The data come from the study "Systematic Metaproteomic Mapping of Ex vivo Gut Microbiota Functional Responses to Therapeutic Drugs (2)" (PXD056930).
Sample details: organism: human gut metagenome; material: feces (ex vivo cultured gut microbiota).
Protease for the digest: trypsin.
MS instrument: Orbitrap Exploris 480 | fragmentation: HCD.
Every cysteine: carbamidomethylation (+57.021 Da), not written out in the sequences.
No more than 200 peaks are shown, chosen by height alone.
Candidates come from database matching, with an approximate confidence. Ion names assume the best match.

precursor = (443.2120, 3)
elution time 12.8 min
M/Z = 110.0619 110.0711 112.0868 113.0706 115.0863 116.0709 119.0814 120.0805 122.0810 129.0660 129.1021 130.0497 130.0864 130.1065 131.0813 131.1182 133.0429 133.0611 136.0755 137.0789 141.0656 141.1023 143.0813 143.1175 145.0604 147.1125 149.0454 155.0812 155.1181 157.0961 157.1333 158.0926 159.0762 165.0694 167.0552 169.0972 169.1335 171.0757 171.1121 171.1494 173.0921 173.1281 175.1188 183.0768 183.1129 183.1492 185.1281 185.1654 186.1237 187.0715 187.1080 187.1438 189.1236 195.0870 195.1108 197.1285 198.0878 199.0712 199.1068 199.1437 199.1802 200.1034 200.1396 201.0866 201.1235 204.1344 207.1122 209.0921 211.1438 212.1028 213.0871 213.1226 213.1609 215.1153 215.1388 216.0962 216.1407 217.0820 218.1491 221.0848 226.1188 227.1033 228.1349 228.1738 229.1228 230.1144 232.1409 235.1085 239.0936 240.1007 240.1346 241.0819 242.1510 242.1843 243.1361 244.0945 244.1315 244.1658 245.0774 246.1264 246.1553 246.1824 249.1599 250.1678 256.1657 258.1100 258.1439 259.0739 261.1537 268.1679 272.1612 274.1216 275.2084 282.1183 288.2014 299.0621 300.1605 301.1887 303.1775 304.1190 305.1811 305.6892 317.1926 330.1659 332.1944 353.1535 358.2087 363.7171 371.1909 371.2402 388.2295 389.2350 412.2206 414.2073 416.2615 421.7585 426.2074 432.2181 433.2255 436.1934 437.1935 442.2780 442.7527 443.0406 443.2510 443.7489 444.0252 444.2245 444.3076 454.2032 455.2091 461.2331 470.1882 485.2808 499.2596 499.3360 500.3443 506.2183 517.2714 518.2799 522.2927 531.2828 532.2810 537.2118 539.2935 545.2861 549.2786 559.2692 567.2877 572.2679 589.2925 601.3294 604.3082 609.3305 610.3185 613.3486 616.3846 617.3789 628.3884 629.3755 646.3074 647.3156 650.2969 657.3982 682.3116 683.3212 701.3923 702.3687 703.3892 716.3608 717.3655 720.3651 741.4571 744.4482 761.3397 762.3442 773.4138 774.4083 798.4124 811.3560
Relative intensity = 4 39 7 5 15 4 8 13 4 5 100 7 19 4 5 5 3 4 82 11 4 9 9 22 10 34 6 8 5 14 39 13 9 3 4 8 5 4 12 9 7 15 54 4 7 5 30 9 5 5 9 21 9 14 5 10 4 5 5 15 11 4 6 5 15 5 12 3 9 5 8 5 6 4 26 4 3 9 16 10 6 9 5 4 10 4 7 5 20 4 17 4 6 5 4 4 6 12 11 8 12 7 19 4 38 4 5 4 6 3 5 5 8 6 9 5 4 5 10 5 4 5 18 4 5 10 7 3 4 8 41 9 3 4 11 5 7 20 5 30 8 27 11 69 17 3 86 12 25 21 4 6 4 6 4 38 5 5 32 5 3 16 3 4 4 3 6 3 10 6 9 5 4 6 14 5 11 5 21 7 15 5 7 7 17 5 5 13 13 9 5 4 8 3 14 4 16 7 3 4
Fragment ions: 110.0711 -> imm H, 112.0868 -> imm R-17, 158.0926 -> y(1)-17, 175.1188 -> y(1), 195.0870 -> b(2), 198.0878 -> GSA-18 internal, 216.0962 -> GSA internal, 246.1553 -> y(2), 282.1183 -> b(3), 317.1926 -> y(3), 330.1659 -> TLD internal, 353.1535 -> b(4), 388.2295 -> y(4), 389.2350 -> y(4) iso1, 426.2074 -> a(5), 436.1934 -> b(5)-18, 437.1935 -> b(5)-18 iso1, 454.2032 -> b(5), 455.2091 -> b(5) iso1, 499.2596 -> y(5)-18, 506.2183 -> b(10)^2+, 517.2714 -> y(5), 518.2799 -> y(5) iso1, 539.2935 -> a(6), 549.2786 -> b(6)-18, 567.2877 -> b(6), 646.3074 -> y(6), 647.3156 -> y(6) iso1, 682.3116 -> b(7), 683.3212 -> b(7) iso1, 761.3397 -> y(7), 762.3442 -> y(7) iso1, 811.3560 -> b(8)
First choice: HGSATLDEEAAAR (very high, 99%)
Formula: C53H86N18O22
Share of listed intensity explained: 20%
Backbone bonds with an ion: 11 of 12
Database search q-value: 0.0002
Observed mass: 1326.614 Da